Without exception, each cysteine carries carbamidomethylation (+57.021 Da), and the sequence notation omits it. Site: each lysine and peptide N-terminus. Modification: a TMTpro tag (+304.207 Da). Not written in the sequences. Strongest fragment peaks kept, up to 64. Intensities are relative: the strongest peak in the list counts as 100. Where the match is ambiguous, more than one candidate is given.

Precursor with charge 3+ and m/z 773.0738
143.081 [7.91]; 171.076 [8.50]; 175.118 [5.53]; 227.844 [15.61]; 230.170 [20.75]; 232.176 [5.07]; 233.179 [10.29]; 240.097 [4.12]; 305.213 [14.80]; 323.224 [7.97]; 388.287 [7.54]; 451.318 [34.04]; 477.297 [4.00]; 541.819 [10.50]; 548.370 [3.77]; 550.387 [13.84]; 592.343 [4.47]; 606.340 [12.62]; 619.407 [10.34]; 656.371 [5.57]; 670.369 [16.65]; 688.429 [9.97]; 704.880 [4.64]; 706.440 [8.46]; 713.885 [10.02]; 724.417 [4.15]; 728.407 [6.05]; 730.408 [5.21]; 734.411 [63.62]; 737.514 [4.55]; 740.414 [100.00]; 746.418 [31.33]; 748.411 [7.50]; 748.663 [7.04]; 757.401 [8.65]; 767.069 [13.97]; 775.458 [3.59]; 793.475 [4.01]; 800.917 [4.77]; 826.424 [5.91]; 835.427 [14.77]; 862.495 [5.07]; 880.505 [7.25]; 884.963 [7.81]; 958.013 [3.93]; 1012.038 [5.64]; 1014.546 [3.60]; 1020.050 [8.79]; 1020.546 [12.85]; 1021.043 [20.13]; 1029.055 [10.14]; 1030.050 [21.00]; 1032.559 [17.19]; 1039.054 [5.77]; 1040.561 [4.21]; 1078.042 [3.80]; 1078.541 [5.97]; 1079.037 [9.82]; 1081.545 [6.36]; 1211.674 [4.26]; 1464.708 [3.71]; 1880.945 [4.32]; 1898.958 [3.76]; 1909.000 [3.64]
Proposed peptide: KSEEEQSSSS(ph)VK
Probability correct: 98%
Not ruled out: n/a
PTMs: phosphorylation on S10 | Elemental formula: C76[13C]21H165N18[15N]6O37P | Theoretical neutral mass: 2316.2032 Da | Intensity explained: 43% | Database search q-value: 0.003 | Protein match: Heterogeneous nuclear ribonucleoproteins C1/C2 (HNRNPC, P07910) | Protein positions: 232-243 | Observed mass: 2316.200 Da | Cleavage: one end was not made by the enzyme
Fragment annotation: 305.21 (cleaved tag); 451.32 (y1); 477.30 (b3²⁺); 541.82 (b4²⁺); 550.39 (y2); 606.34 (b5²⁺); 619.41 (y3-H3PO4); 670.37 (b6²⁺); 704.88 (b7-H2O²⁺); 706.44 (y4-H3PO4); 713.89 (b7²⁺); 737.51 (b1); 740.41 (precursor-H3PO4³⁺); 757.40 (b8²⁺); 767.07 (precursor-H2O³⁺); 793.48 (y5-H3PO4); 800.92 (b9²⁺); 835.43 (b10-H3PO4²⁺); 880.51 (y6-H3PO4); 884.96 (b11-H3PO4²⁺); 1211.67 (b5)

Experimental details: Species sampled: Homo sapiens. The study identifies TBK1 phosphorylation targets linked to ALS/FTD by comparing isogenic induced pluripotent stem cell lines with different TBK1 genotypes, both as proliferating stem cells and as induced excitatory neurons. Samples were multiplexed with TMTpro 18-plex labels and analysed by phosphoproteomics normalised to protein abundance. Sample details: method: TMTpro 18-plex, Orbitrap HCD MS2. Digestion protease: trypsin. How were the ions fragmented? By HCD.